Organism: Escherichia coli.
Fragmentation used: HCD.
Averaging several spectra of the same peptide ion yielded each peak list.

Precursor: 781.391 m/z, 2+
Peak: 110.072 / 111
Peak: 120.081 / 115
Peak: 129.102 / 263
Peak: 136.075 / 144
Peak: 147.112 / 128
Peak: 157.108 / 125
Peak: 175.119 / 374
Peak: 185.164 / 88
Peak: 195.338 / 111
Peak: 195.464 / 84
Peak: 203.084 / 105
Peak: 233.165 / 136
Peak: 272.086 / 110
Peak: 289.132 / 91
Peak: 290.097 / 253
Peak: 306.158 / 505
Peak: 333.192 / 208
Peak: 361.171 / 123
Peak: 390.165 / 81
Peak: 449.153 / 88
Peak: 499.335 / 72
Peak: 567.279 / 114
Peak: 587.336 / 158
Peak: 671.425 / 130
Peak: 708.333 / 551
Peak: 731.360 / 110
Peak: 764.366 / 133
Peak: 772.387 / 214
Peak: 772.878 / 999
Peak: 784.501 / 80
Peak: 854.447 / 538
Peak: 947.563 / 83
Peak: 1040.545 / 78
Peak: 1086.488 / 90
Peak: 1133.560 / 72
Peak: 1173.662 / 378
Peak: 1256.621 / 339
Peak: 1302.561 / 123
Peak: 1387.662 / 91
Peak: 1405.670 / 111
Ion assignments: 175.119 (y1 +R) | 306.158 (y2 +M) | 708.333 (y6) | 1405.670 (y12) | 854.447 (b7) | 1040.545 (b9 +SV) | 1256.621 (b11 +SE) | 1387.662 (b12 +M) | 157.108 (y1-18) | 289.132 (y2-17) | 772.387 (p-18^2) | 772.878 (p-17^2)
Leading candidate: RQNLNIDSVSEMR [0.90]
PTMs: none
Formula: C62H108N22O23S
Matched intensity: 52%
Source protein: NADH-quinone oxidoreductase subunit K (nuoK, P0AFE4)
Location: 87-99
Residues the ladder does not order: Q2-D7, S8-V9, S10-E11